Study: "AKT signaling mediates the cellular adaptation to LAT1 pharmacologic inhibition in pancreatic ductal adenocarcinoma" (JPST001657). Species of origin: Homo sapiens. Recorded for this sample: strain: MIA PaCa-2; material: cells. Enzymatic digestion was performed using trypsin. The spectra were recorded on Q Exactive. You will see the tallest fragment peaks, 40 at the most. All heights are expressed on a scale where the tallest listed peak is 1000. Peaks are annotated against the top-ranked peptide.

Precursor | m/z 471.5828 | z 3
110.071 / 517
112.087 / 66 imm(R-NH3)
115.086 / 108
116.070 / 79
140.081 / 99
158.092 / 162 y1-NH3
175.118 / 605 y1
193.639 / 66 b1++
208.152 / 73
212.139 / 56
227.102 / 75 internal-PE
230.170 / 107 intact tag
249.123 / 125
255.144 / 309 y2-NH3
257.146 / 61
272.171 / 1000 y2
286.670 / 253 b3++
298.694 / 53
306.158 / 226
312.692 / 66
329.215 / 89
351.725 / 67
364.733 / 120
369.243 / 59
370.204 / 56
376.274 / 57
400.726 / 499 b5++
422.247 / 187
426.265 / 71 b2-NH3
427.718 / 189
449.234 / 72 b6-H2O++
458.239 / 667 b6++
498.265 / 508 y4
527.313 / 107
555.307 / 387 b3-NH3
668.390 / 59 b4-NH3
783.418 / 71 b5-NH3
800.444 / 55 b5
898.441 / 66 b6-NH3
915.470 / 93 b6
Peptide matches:
#1 [TMT6plex]-RGELDDPEPR	secure
Formula: C56[13C]4H98N17[15N]O21; Monoisotopic mass: 1411.7258 Da; Precursor mass error: +0.5 ppm; Share of listed intensity explained: 68%; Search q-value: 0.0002; Protein match: Eukaryotic elongation factor 2 kinase (EEF2K, O00418); Location: 448-457; Order not fixed by the main ion series: G2-E3, L4-D5, P7-E8